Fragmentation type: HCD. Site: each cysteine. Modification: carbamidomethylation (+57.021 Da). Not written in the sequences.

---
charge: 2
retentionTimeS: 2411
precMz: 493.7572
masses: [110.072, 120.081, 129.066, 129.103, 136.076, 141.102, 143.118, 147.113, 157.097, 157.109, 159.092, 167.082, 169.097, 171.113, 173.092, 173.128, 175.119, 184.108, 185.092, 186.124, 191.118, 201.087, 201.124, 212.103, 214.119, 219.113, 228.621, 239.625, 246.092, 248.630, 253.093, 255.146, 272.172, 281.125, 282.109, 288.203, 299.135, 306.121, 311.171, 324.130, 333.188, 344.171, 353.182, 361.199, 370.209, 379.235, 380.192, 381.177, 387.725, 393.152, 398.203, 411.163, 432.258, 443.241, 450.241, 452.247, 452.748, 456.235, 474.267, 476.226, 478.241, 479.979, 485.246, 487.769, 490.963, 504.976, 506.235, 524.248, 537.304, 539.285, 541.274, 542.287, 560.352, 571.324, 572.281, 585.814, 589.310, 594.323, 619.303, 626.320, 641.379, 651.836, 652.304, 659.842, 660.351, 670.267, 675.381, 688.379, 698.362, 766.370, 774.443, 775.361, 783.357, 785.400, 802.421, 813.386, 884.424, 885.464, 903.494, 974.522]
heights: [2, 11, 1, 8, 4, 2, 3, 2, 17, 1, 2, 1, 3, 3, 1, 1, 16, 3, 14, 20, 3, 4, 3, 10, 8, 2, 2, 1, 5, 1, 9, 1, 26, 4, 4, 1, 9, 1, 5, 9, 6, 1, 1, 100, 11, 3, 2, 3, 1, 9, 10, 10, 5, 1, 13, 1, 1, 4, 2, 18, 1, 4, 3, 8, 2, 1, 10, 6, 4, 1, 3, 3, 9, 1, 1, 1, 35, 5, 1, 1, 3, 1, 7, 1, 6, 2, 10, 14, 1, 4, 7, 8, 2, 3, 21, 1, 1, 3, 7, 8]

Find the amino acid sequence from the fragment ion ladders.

Precursor m/z 493.7572 at 2+ works out to 985.500 Da neutral mass.

The y-ion series, read from the C-terminus, with a start of 19.018 (water plus a proton):
y1 175.119: +156.101 = R
y2 361.199: +186.080 = W
y3 476.226: +115.027 = possibly D
y4 589.310: +113.084 = L/I
y5 688.379: +99.069 = V
y6 802.421: +114.042 = N
From the last y ion to the intact peptide (MH+): 184.09 = a gap that fits P + S (order open)

b ions in order from the N-terminus, measured from a proton (1.007):
b2 185.092: +184.085 = a gap that fits P + S (order open)
b3 299.135: +114.043 = N
b4 398.203: +99.068 = V
b6 626.320: +228.117 = a gap that fits D + L/I, or E + V (order open)
Gap from the last b ion to MH+ - H2O: 342.18 = a gap that fits R + W (order open)

What the steps support is [184.085 Da]NVL[115.027 Da]WR; they leave the rest open. L = Leu or Ile.

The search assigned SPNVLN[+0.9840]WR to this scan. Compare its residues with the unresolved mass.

184.085 = SP (calculated 184.085)
115.027 = N[+0.9840] (calculated 115.027)
Its calculated mass is 985.498 Da, and the precursor gives 985.500.

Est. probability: 99%
Fragment matches:
a2: 157.10
y1-H2O: 157.11
imm W: 159.09
b2-H2O: 167.08
y1: 175.12
internal-PN-CO: 184.11
b2: 185.09
internal-NV-CO: 186.12
internal-PN: 212.10
internal-NV: 214.12
b3-H2O: 281.13
b3-NH3: 282.11
b3: 299.14
internal-PNV: 311.17
y2-NH3: 344.17
y2: 361.20
a4: 370.21
b4-H2O: 380.19
b4-NH3: 381.18
b4: 398.20
y7^2: 450.24
y3: 476.23
prec-NH3^2: 485.25
internal-PNVLN[+0.9840]: 539.29
y4-NH3: 572.28
y4: 589.31
b6: 626.32
y5: 688.38
y6-NH3: 785.40
y6: 802.42